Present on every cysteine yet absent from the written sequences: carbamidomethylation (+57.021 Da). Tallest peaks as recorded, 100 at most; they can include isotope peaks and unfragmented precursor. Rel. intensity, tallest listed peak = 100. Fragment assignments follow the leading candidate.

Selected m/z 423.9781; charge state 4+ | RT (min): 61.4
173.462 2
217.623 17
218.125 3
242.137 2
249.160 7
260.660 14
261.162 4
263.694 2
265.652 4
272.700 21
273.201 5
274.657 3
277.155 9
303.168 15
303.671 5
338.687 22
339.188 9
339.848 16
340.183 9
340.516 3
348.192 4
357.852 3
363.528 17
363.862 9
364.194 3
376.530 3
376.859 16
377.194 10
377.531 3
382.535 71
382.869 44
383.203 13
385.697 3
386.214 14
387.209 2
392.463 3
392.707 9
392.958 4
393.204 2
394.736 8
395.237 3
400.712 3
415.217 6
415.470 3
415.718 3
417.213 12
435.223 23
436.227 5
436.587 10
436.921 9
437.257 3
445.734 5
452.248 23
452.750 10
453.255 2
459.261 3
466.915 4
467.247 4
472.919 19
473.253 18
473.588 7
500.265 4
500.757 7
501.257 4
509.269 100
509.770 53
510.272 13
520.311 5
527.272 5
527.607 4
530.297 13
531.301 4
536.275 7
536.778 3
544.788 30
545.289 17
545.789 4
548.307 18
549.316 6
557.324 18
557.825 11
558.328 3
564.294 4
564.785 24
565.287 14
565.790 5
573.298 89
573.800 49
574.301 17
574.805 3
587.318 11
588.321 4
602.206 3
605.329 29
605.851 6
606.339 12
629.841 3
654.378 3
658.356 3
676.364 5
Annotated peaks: 272.700 (y4^2) | 394.736 (y6^2 +ED) | 452.248 (y7^2 +D) | 509.269 (y8^2 +N) | 339.848 (y8^3) | 544.788 (y9^2 +A) | 363.528 (y9^3) | 573.298 (y10^2 +G) | 382.535 (y10^3) | 629.841 (y11^2 +L) | 472.919 (y13^3 +AS) | 527.272 (y14^3 +Y) | 277.155 (b2 +LY) | 348.192 (b3 +A) | 435.223 (b4 +S) | 548.307 (b5 +L) | 605.329 (b6 +G) | 676.364 (b7 +A) | 500.265 (y8-18^2) | 500.757 (y8-17^2) | 536.275 (y9-17^2) | 564.294 (y10-18^2) | 564.785 (y10-17^2) | 417.213 (b4-18) | 530.297 (b5-18) | 587.318 (b6-18) | 658.356 (b7-18) | 249.160 (a2) | 520.311 (a5) | 273.201 (y4^2 13C) | 340.183 (y8^3 13C) | 340.516 (y8^3 13C2) | 363.862 (y9^3 13C) | 364.194 (y9^3 13C2) | 382.869 (y10^3 13C) | 383.203 (y10^3 13C2) | 395.237 (y6^2 13C) | 436.227 (b4 13C) | 452.750 (y7^2 13C) | 453.255 (y7^2 13C2) | 473.253 (y13^3 13C) | 473.588 (y13^3 13C2) | 501.257 (y8-17^2 13C) | 509.770 (y8^2 13C) | 510.272 (y8^2 13C2) | 527.607 (y14^3 13C) | 531.301 (b5-18 13C) | 536.778 (y9-17^2 13C) | 545.289 (y9^2 13C) | 545.789 (y9^2 13C2) | 549.316 (b5 13C) | 565.287 (y10-17^2 13C) | 565.790 (y10-17^2 13C2) | 573.800 (y10^2 13C) | 574.301 (y10^2 13C2) | 574.805 (y10^2 13C3) | 588.321 (b6-18 13C)
Top candidate: LYASLGANDEDIRKK
Confidence in the match: near certain
Elemental formula: C73H121N21O25; Calculated mass: 1691.8842 Da; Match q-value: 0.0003; Taxon: Mus musculus; Measured neutral mass: 1691.883 Da

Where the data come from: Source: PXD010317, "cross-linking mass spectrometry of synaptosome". Biological source: Mus musculus. Recorded for this sample: run type: fraction series; strain: C57BL/6; material: hippocampus; extract: synaptosome fraction; treatment: DSSO cross-linking; fraction: SCX fraction 18. The protease used was trypsin. Data were collected with CID fragmentation on LTQ Orbitrap Elite.